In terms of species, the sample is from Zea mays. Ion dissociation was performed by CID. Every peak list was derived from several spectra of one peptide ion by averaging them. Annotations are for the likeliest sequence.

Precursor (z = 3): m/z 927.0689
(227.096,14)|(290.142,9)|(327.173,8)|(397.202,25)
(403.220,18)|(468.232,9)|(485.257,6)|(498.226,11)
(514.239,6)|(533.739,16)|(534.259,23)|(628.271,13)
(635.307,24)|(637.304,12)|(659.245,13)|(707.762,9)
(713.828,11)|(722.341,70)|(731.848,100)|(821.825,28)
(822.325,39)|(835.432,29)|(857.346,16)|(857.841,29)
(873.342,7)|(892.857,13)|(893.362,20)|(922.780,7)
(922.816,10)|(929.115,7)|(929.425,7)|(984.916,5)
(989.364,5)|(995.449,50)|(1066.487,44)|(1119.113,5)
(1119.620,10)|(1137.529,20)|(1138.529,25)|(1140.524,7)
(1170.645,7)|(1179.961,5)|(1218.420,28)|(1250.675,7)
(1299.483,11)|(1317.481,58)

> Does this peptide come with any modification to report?
Yes. The peptide carries the following: carbamidomethylation on C18.

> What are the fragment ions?
227.096: internal PE | 290.142: y(2) | 397.202: internal PEVA | 403.220: y(3) | 468.232: internal PEVAA | 498.226: y(8)(2+) | 514.239: b(5) | 533.739: y(9)(2+) | 534.259: y(4) | 628.271: internal PEVAAC[Carbamidomethyl] | 635.307: y(5) | 722.341: y(6) | 731.848: y(13)(2+) | 835.432: y(7) | 873.342: b(8) | 995.449: y(8) | 1066.487: y(9) | 1137.529: y(10) | 1138.529: y(10)+i | 1218.420: b(11) | 1299.483: b(12)-H2O | 1317.481: b(12)

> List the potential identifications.
AVVEDDDEDDDVPEVAAC[Carbamidomethyl]ISTMLDR, confident

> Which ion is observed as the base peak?
m/z: 731.848 | Ion: y(13)(2+) | Description: the last 13 residues (PEVAACISTMLDR), charge 2+

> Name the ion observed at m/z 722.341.
The peak at m/z 722.341 comes from y(6), that is, the last 6 residues (STMLDR), charge 1+.

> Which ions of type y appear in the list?
y2, y3, y4, y5, y6, y7, y8, y9, y10 and y13.

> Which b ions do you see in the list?
b5, b8, b11 and b12.